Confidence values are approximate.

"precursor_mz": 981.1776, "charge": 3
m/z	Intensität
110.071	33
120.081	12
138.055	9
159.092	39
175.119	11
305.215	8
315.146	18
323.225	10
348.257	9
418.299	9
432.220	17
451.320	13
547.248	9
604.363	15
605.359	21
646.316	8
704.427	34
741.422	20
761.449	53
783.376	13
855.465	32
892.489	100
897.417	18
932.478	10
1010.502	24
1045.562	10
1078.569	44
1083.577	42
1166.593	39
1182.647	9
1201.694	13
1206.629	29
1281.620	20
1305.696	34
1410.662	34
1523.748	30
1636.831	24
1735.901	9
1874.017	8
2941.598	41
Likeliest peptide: (tmtpro)-TQAVGMWQVLLEDGVLNHVDQER 0.99
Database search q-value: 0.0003; Protein: Rap guanine nucleotide exchange factor 4 (Rapgef4, D3KR63); Taxon: Rattus norvegicus; Observed mass: 2940.511 Da
Peak labels:
- 175.119: y1
- 432.220: y3
- 547.248: y4
- 646.316: y5
- 783.376: y6
- 897.417: y7
- 1010.502: y8
- 1166.593: y10
- 1281.620: y11
- 1410.662: y12
- 1523.748: y13
- 1636.831: y14
- 1735.901: y15
- 932.478: y16++
- 605.359: b3
- 704.427: b4
- 761.449: b5
- 892.489: b6
- 1078.569: b7
- 1206.629: b8
- 1305.696: b9
- 315.146: y5-NH3++
- 110.071: Imm-H
- 159.092: Imm-W
- 305.215: intact tag

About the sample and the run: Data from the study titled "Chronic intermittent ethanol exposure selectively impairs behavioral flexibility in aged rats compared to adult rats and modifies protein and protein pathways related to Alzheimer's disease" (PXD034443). Origin (species): Rattus norvegicus. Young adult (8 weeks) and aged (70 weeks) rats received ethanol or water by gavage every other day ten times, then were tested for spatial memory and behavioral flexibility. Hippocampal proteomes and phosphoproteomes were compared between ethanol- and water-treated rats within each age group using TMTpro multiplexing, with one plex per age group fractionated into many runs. Conditions of this sample: material: hippocampus; time: young adult (8 weeks old at start); tmt mix: ethanol gavage and water gavage rats; fraction: 4. Digested with trypsin. Acquisition was done on Q Exactive HF.